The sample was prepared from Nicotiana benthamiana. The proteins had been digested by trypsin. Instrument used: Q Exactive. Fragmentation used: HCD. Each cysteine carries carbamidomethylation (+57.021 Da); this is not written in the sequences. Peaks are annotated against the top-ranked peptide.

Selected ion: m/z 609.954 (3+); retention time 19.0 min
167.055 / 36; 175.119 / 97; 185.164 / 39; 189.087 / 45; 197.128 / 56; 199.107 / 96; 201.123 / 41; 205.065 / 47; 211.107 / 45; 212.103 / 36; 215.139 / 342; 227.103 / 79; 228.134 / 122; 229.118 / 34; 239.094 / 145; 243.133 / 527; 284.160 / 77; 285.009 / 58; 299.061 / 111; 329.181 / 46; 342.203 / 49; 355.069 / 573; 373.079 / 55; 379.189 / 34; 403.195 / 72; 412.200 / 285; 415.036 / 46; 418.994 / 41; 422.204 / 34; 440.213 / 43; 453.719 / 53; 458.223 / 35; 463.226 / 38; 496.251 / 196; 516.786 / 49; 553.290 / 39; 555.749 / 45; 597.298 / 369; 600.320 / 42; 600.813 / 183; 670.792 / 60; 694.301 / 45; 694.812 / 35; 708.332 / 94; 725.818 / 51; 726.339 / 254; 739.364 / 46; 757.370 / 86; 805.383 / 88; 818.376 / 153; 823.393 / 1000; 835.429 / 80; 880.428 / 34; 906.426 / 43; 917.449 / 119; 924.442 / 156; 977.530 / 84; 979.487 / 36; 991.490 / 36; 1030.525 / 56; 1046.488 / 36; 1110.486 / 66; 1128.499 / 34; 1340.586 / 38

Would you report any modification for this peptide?
Yes. The peptide carries the following: oxidation on M8.

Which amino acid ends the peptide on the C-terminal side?
R = arginine.

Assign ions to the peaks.
175.119 y1 +R, 496.251 y4 +GTY, 597.298 y5 +T, 726.339 y6 +E, 823.393 y7 +P, 412.200 y7^2+, 924.442 y8 +T, 1128.499 y10 +GM[+15.9949], 243.133 b2 +IE, 342.203 b3 +V, 757.370 b7, 422.204 y3-NH3, 708.332 y6-H2O, 805.383 y7-H2O, 403.195 y7-H2O^2+, 906.426 y8-H2O, 453.719 y8-H2O^2+, 1110.486 y10-H2O, 555.749 y10-H2O^2+, 1340.586 y12-H2O, 670.792 y12-H2O^2+, 739.364 b7-H2O, 215.139 a2, 199.107 int(TP), 201.123 int(EV-CO), 205.065 int(GM[+15.9949]), 211.107 int(EV-H2O), 227.103 int(PE), 228.134 int(VQ), 229.118 int(EV), 329.181 int(VQT), 458.223 int(EVQT)

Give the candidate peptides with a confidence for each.
IEVQTEGM[+15.9949]TPETGTYR, 0.99

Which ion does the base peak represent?
You are looking at y7 at m/z 823.393, which corresponds to the last 7 residues (PETGTYR), charge 1+.

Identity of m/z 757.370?
The peak at m/z 757.370 belongs to b7, i.e. the first 7 residues (IEVQTEG), charge 1+.